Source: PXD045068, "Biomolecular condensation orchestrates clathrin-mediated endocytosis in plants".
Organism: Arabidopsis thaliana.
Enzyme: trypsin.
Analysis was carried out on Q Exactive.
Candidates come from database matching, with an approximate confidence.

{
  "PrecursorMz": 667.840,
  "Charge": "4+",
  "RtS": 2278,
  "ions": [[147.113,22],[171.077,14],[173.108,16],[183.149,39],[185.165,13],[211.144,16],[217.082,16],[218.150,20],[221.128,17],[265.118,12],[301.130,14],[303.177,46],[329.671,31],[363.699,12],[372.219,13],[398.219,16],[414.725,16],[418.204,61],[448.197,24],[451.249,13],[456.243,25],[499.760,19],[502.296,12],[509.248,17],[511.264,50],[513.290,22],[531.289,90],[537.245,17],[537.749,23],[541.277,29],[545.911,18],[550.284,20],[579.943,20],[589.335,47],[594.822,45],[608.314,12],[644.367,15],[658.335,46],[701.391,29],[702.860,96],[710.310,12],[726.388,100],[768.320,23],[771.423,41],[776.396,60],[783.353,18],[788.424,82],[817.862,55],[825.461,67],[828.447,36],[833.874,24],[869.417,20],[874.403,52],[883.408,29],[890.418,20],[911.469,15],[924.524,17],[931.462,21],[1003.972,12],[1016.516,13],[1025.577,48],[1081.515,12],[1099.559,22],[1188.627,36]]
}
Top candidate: PIYHFLGTSTFSEYTVVHSGQVAK - 99%
Calculated mass: 2667.3333 Da
Share of listed intensity explained: 56%
Cleavages seen: 17 of 23
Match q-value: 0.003
Precursor neutral mass: 2667.331 Da
Residues the ladder does not order: P1-I2, Y3-H4, T8-S9, S12-E13, G20-V22
Ions assigned: 147.113 = y1, 183.149 = a2, 211.144 = b2, 217.082 = internal-SE, 218.150 = y2, 265.118 = internal-YT, 301.130 = internal-YH, 329.671 = b5 2+, 363.699 = y7 2+, 398.219 = internal-HFL, 414.725 = b7 2+, 448.197 = internal-YHF, 456.243 = b8-H2O 2+, 499.760 = b9-H2O 2+, 502.296 = y5, 511.264 = b4, 513.290 = y10 2+, 550.284 = b10-H2O 2+, 589.335 = y6, 594.822 = y11 2+, 658.335 = b5, 702.860 = y13 2+, 726.388 = y7, 771.423 = b6, 776.396 = y14 2+, 825.461 = y8, 828.447 = b7, 911.469 = b8-H2O, 924.524 = y9, 1016.516 = b9, 1025.577 = y10, 1099.559 = b10-H2O, 1188.627 = y11